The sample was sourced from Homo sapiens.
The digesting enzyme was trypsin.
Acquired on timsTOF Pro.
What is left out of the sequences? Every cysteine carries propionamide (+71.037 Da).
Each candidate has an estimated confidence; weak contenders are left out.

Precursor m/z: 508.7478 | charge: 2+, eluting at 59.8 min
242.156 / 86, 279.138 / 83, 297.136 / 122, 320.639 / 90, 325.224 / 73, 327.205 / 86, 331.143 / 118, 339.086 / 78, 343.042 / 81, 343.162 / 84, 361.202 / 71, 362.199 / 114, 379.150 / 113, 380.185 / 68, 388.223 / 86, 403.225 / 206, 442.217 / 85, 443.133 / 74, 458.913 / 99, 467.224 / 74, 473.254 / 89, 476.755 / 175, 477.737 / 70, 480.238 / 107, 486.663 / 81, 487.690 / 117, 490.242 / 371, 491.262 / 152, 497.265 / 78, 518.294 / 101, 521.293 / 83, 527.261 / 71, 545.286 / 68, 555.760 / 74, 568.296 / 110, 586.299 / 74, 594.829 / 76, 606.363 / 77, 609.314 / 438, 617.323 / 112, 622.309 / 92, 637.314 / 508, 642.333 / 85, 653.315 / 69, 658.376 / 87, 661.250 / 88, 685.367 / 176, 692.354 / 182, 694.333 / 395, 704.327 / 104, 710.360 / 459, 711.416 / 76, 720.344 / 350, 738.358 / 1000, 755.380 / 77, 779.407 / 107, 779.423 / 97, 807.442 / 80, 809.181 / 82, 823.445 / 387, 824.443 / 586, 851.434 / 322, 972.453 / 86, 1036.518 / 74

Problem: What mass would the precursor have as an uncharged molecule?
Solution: 1015.481 Da, i.e. (m/z − 1.00728) × 2.

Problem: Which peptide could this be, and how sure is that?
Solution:
  RGFEFTLM[Oxidation] | 98%

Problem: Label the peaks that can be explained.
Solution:
y2 279.138
b3 361.202
y3 380.185
b4 490.242
y4 527.261
a5 609.314
b5 637.314
a6 710.360
b6-H2O 720.344
b6 738.358
a7 823.445
b7 851.434

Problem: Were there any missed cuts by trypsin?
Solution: The number of missed sites is 1: after R1.